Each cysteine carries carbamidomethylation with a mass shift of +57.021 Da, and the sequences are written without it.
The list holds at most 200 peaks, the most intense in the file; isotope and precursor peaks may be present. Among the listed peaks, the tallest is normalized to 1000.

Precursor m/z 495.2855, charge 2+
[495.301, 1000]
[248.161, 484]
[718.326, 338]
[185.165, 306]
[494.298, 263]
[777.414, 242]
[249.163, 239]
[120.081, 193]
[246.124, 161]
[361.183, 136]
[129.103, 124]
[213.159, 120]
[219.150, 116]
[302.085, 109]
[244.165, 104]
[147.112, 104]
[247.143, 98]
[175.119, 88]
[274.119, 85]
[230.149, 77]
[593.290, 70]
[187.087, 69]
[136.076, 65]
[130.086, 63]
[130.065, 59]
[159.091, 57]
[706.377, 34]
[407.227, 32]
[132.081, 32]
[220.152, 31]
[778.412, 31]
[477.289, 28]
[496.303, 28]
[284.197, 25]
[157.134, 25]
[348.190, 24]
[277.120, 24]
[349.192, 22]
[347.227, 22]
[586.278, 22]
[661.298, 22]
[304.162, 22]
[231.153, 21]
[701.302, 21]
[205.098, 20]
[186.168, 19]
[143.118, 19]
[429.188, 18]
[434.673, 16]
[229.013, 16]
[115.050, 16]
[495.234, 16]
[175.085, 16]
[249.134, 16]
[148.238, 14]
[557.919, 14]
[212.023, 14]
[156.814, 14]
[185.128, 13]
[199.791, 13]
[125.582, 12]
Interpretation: VIAIADYPK [70%]; else VLAIADYPK [30%]
Measured neutral mass: 988.556 Da
Interpreted peaks under the best match: y1-H2O+ 129.103, y1-NH3+ 130.086, imm Y 136.076, y1+ 147.112, a2+ 185.165, a2+ isotope 186.168, b2+ 213.159, y2+ 244.165, b3+ 284.197, y3+ 407.227, y5+ 593.290, y6+ 706.377, y7+ 777.414, y7+ isotope 778.412

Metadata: The sample: organism: Liquorilactobacillus hordei; strain: TMW 1.1822; material: whole culture cells; treatment: none (single culture); time: 10 hour; medium: water kefir medium. Peptides were generated by digestion with trypsin. MS/MS on Q Exactive HF, fragmentation by HCD.